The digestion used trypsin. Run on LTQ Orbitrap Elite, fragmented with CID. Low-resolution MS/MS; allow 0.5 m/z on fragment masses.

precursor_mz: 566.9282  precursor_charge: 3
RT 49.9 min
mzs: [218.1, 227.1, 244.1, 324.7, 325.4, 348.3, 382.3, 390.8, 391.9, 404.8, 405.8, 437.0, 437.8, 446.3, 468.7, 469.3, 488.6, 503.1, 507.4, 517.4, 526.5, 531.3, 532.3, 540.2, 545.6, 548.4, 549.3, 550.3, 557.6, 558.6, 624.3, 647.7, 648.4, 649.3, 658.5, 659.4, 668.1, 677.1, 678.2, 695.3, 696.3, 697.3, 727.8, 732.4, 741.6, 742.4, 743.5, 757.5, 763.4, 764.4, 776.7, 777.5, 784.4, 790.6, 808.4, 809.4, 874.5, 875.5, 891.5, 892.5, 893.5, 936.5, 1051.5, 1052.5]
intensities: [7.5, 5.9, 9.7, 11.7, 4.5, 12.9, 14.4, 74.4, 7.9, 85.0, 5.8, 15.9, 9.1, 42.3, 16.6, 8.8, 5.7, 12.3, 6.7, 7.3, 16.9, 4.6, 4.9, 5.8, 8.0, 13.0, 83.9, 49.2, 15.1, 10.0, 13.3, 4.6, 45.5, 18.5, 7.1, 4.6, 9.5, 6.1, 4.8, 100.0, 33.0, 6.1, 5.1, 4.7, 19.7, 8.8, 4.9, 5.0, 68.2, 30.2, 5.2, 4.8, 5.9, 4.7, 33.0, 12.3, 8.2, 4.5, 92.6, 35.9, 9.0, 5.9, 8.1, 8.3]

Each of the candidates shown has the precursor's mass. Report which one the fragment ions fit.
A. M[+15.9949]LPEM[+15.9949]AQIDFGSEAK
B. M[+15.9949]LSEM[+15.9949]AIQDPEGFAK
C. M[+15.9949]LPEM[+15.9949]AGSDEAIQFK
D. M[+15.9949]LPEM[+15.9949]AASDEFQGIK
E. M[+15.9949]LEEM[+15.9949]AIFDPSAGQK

Candidate B, M[+15.9949]LSEM[+15.9949]AIQDPEGFAK. Matches among the b and y ions: 2 for A, 15 for B, 2 for C, 1 for D and 2 for E.

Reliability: 99%
Assignments: 218.1 [y2]; 324.7 [y6++]; 382.3 [y7++]; 404.8 [b7++]; 446.3 [y8++]; 468.7 [b8++]; 503.1 [y9++]; 517.4 [b9-H2O++]; 526.5 [b9++]; 624.3 [b5]; 648.4 [y6]; 649.3 [y6 isotope]; 695.3 [b6]; 696.3 [b6 isotope]; 732.4 [b13-H2O++]; 741.6 [b13++]; 763.4 [y7]; 764.4 [y7 isotope]; 808.4 [b7]; 809.4 [b7 isotope]; 891.5 [y8]; 892.5 [y8 isotope]; 936.5 [b8]; 1051.5 [b9]